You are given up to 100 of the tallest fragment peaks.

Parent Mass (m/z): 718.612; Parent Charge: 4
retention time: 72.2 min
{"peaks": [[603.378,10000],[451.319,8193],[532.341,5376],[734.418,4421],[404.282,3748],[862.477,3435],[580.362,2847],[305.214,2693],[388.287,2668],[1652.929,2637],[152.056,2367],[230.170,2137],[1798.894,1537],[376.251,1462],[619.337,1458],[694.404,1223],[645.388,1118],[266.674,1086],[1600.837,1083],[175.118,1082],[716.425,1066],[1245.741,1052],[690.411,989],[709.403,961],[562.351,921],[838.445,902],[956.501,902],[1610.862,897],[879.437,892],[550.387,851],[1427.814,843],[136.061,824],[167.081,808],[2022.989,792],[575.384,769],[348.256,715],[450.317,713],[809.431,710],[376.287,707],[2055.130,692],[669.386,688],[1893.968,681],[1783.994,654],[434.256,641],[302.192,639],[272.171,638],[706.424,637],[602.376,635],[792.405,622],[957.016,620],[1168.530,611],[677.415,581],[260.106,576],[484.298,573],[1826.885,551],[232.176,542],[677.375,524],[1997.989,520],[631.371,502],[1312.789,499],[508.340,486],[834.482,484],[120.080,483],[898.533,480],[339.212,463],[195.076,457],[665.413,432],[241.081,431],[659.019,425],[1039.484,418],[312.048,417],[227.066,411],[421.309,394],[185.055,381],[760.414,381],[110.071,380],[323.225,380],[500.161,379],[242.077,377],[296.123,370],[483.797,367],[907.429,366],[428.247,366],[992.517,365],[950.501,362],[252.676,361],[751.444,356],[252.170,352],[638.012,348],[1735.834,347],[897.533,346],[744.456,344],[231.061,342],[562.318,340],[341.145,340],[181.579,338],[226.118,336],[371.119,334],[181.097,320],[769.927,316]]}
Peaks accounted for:
y1: 451.319
y2: 580.362
y3: 694.404
y4: 809.431
y6: 1039.484
y7: 1168.530
y8: 1600.837
b1: 404.282
b2: 532.341
b3: 603.378
b4: 734.418
b5: 862.477
y2-H2O: 562.351
y3-NH3: 677.375
y4-NH3: 792.405
y5-NH3: 907.429
y10-H3PO4: 1798.894
y11-H3PO4++: 956.501
a1: 376.287
a3: 575.384
a4: 706.424
a5: 834.482
internal DD: 231.061
internal MQ: 260.106
whole tag: 305.214
Candidate: (+304.21)-VQAMQIS(+79.97)EK(+304.21)EDDDNEK(+304.21)
ID confidence: very strong
Modifications: a TMTpro tag on the N-terminus, phosphorylation on S7, a TMTpro tag on K9 and a TMTpro tag on K16
Molecular formula: C99[13C]21H199N24[15N]6O45PS
Theoretical neutral mass: 2870.4191 Da
Explained intensity: 51%
Bond coverage: 12 of 15
Source protein: Protein CDV3 (Cdv3, Q4VAA2)
Protein's organism: Mus musculus
Order not shown by the fragments: I6-E8

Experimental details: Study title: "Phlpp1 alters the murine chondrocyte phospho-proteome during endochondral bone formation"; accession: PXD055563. Sample origin: Mus musculus. Sample conditions: material: chondrocytes; extract: phosphopeptide enriched (Fe-NTA); fraction: 07. Proteolysis: trypsin. The peptides were measured on Orbitrap Fusion Lumos.